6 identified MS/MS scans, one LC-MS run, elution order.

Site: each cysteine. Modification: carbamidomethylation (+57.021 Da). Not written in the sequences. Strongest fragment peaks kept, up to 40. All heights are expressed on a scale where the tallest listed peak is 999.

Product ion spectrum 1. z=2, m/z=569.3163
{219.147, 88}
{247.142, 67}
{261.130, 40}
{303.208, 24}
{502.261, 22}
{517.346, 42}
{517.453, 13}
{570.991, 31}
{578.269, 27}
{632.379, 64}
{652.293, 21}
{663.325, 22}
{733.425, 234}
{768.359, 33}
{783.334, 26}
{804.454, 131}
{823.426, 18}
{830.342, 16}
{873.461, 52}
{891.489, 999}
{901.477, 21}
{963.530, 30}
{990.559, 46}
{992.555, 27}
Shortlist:
1. FVSATDTIKR 99%
Cleavages seen: 8 of 9
Ions assigned: 891.489 y8, 733.425 y6, 804.454 y7, 219.147 a2, 247.142 b2, 632.379 y5, 990.559 y9, 517.346 y4, 963.530 b9, 303.208 y2

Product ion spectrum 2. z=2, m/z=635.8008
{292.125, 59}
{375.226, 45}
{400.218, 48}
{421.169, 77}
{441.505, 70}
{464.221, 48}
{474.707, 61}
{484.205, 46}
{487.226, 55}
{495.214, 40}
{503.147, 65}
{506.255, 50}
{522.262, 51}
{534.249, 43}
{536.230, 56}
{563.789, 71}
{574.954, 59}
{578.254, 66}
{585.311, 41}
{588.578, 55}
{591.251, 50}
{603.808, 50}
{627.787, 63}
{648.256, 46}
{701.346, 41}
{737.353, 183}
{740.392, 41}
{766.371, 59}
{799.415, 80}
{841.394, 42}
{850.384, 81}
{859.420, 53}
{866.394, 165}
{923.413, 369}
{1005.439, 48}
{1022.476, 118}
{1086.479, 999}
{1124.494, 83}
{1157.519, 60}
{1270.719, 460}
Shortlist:
1. LAYGESQM[Oxidation]LDK 99%
Cleavages seen: 8 of 10
Ions assigned: 1086.479 y9, 923.413 y8, 737.353 y6, 866.394 y7, 1022.476 y9-CH4SO, 1124.494 b10, 1157.519 y10, 859.420 y8-CH4SO, 522.262 y4, 603.808 prec-CH4SO 2+, 375.226 y3, 534.249 b5

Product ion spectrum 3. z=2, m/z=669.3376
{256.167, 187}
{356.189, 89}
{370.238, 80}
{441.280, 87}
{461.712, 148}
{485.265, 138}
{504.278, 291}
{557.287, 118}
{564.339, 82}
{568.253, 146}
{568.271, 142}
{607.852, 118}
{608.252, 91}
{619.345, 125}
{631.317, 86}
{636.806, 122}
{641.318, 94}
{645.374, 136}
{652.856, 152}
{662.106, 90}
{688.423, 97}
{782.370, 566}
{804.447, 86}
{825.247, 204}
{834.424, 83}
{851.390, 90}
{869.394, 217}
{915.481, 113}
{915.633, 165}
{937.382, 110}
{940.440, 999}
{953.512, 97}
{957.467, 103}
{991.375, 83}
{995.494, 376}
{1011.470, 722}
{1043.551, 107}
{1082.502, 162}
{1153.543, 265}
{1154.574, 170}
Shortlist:
1. ALAAAASDYIESR 99%
Cleavages seen: 7 of 12
Ions assigned: 940.440 y8, 1011.470 y9, 782.370 y6, 504.278 y4, 1153.543 y11, 869.394 y7, 256.167 b3, 1082.502 y10, 461.712 y8-H2O 2+, 568.271 y11-H2O 2+, 851.390 y7-H2O

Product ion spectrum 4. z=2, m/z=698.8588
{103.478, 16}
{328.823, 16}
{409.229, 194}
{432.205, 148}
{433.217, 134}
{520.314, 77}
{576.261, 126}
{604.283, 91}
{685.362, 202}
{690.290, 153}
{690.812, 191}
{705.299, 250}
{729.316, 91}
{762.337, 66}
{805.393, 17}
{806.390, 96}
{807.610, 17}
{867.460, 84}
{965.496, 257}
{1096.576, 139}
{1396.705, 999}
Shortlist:
1. SDKTGSEGLLSFR 90%
Cleavages seen: 3 of 12
Ions assigned: 965.496 y9, 705.299 b7, 432.205 b4, 576.261 b6

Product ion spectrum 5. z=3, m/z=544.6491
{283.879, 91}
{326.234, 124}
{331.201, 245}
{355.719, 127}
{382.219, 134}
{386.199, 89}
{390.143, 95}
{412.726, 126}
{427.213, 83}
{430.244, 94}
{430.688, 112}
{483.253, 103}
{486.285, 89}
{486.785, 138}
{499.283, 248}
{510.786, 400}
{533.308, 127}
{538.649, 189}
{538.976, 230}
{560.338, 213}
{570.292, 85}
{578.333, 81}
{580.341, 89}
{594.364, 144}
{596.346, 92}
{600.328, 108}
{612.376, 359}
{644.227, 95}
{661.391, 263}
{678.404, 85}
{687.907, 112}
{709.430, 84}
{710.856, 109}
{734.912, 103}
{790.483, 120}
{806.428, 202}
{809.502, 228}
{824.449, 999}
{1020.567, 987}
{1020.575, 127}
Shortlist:
1. EKQLLPVYTQIATK 99%
Cleavages seen: 8 of 13
Ions assigned: 824.449 y7, 510.786 y9 2+, 612.376 b5, 661.391 y6, 499.283 b4, 331.201 y6 2+, 538.976 prec-NH3 3+, 560.338 y5, 806.428 y7-H2O, 538.649 prec-H2O 3+, 594.364 b5-H2O, 1020.575 y9, 412.726 y7 2+, 790.483 b7-H2O, 687.907 y12 2+, 734.912 b13-NH3 2+, 386.199 b3, 486.285 b8 2+, 709.430 b6

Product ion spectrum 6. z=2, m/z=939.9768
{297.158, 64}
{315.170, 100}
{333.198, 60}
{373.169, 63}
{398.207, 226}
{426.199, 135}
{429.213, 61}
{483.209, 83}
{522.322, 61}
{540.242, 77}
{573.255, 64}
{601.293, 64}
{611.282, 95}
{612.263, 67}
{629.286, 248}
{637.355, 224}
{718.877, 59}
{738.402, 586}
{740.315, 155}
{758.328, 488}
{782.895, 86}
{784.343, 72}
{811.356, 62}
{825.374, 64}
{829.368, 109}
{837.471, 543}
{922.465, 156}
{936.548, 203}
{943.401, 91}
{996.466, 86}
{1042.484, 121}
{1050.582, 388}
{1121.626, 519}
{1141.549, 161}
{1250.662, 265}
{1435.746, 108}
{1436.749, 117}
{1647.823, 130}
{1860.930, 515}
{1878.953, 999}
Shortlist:
1. AAATEGQEANVVTDYVLK 99%
Cleavages seen: 10 of 17
Ions assigned: 1878.953 prec, 738.402 y6, 837.471 y7, 1121.626 y10, 758.328 b8, 1050.582 y9, 1250.662 y11, 629.286 b7, 637.355 y5, 936.548 y8, 1141.549 b12, 740.315 b8-H2O, 426.199 b5-H2O, 1647.823 y15-H2O, 1042.484 b11, 1436.749 y13 isotope, 829.368 b9, 1435.746 y13, 315.170 b4, 611.282 b7-H2O, 943.401 b10, 782.895 y14 2+, 612.263 b7-NH3, 297.158 b4-H2O, 601.293 a7, 373.169 internal AATE, 811.356 b9-H2O, 522.322 y4

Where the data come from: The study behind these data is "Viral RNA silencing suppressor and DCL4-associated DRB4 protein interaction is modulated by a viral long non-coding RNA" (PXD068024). organism=Nicotiana benthamiana. The study searches for host protein partners of the beet necrotic yellow vein virus silencing suppressor p14 in Nicotiana benthamiana leaves. Partners were captured by anti-Flag immunoprecipitation of transiently expressed Flag-p14 (against untagged p14) and by TurboID proximity labelling of TurboID-EYFP-p14 (against TurboID-EYFP), three biological replicates per construct, followed by LC-MS/MS. Sample conditions: material: leaf; treatment: TurboID-EYFP-p14 (bait); extract: streptavidin enrichment of biotinylated proteins; dose: 200 µM biotin; time: 40 h post-infiltration plus 6 h biotin; method: timsTOF Pro 2, DDA. The proteins underwent trypsin digestion.